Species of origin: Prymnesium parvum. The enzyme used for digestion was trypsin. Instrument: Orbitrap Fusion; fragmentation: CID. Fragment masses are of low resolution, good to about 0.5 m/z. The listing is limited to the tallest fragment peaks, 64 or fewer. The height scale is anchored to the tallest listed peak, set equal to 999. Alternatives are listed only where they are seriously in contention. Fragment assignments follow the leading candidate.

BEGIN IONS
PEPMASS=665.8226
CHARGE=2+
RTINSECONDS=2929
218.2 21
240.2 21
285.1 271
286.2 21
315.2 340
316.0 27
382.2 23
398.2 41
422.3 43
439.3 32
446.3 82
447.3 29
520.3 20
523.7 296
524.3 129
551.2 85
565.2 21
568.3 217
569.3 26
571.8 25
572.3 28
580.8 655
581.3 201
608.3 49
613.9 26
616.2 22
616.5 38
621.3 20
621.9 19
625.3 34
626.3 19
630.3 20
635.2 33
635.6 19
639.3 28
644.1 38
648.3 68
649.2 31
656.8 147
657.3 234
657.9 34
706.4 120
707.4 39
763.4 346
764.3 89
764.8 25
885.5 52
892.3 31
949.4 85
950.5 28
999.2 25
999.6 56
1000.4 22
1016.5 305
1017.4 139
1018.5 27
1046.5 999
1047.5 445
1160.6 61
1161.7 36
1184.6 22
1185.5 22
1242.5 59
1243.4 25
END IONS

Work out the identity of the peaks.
{"y2": 218.2, "y3": 315.2, "y4": 446.3, "y6": 706.4, "y7": 763.4, "y9": 949.4, "y10": 1046.5, "y10++": 523.7, "y11": 1160.6, "y11++": 580.8, "y12++": 616.5, "b3": 285.1, "b4": 382.2, "b5": 439.3, "b6": 568.3, "b7": 625.3, "b9": 885.5, "b10": 1016.5, "b12": 1184.6, "b5-NH3": 422.3, "b6-NH3": 551.2, "b7-NH3": 608.3, "b10-NH3": 999.6, "parent-H2O++": 656.8, "y4 isotope": 447.3, "b6 isotope": 569.3, "y6 isotope": 707.4, "y7 isotope": 764.3, "y9 isotope": 950.5, "b10-NH3 isotope": 1000.4, "b10 isotope": 1017.4, "y10 isotope": 1047.5, "y11 isotope": 1161.7}

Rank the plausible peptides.
1. VANPGEGPYMPAK 0.99

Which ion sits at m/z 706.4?
m/z 706.4 is due to y6, that is, the last 6 residues (PYMPAK), charge 1+.

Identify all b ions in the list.
b3, b4, b5, b6, b7, b9, b10 and b12.

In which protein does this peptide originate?
Inorganic phosphate transporter (AB1Y20_018561, A0AB34JQ98), residues 90 to 102.